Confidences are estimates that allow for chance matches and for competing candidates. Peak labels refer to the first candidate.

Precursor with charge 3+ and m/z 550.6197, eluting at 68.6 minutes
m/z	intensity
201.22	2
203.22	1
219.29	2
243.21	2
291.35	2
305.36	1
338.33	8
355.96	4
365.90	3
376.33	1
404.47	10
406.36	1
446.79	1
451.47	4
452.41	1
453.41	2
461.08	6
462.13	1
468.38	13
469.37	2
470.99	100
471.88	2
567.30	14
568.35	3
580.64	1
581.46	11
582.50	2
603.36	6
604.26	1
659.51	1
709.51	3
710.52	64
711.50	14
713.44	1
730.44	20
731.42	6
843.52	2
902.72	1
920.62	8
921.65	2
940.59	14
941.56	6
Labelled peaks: {"338.33": "y2", "453.41": "y3", "567.30": "y4", "730.44": "y5", "365.90": "y5^2", "843.52": "y6", "940.59": "y7", "470.99": "y7^2", "468.38": "b1", "581.46": "b2", "710.52": "b3", "404.47": "b4^2", "920.62": "b5", "461.08": "b5^2", "469.37": "b1+i", "568.35": "y4+i", "582.50": "b2+i", "711.50": "b3+i", "731.42": "y5+i", "921.65": "b5+i", "941.56": "y7+i"}
Likeliest peptide: (+304.21)-YLEPLYNDYR
Confidence: very high
Modified residues: an iTRAQ 8-plex tag on the N-terminus
Calculated monoisotopic mass: 1648.8404 Da
Bonds covered: 8 of 9
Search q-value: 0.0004
Observed mass: 1648.837 Da
Stretches of unproven order: Y9-R10

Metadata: Species of origin: Rattus rattus. Conditions of this sample: material: INS-1E insulinoma cells; strain: INS-1E. Proteolysis: trypsin. Instrument = LTQ Orbitrap Velos; fragmentation = CID. Fragments were measured at unit resolution, so match them within 0.5 m/z.